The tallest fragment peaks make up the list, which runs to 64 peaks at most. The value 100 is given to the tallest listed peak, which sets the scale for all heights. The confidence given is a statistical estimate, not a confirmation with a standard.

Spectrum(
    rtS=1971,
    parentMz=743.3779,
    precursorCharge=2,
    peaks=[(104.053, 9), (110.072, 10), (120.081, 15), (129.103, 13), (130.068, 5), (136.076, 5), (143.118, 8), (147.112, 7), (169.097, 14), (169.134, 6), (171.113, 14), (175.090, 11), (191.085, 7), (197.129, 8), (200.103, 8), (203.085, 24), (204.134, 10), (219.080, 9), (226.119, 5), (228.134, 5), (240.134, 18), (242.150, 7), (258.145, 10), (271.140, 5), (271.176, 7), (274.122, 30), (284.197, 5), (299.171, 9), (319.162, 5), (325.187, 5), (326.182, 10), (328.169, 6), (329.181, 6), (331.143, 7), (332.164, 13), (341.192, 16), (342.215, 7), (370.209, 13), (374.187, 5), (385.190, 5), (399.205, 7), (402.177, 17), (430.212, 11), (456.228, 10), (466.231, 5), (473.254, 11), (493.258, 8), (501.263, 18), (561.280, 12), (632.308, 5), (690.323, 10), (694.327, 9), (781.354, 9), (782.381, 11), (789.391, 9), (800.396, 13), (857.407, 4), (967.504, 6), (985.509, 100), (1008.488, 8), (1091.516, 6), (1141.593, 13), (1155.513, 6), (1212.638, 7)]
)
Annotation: y1 (147.112); y2 (204.134); y3 (341.192); y5 (561.280); y6 (690.323); y7 (789.391); y9 (985.509); y9^2 (493.258); y11 (1141.593); y12 (1212.638); b2 (203.085); b3 (274.122); b5 (402.177); y1-18 (129.103); y9-18 (967.504); a2 (175.090); a5 (374.187); VP-28 internal (169.134); VP internal (197.129); AAG internal (200.103); AGV internal (228.134); AAAG internal (271.140); AAGV internal (299.171); AGVP internal (325.187); M immonium (104.053); H immonium (110.072); Y immonium (136.076)
Proposed sequence: MAAAGVPVVEGYHGK [99%]
Chemical formula: C66H104N18O19S; Precursor mass error: -2.2 ppm; Intensity explained: 53%; Bonds covered: 11 of 14; Protein's organism: Mus musculus; Order taken from the database: M1-A2, P7-V8, G11-Y12

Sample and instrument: The specimen is from Mus musculus. Proximity labelling study identifying proteins near mitofusin 2: biotinylated proteins from mouse B16F10 melanoma cells stably expressing TurboID-MFN2 were enriched on streptavidin beads and analysed by proteomics. Recorded for this sample: strain: B16F10; material: cells; genotype: stable expression of TurboID-MFN2; extract: streptavidin pull-down of biotinylated proteins. Proteolysis was carried out with trypsin. Fragmentation was carried out by HCD, with Q Exactive as the instrument.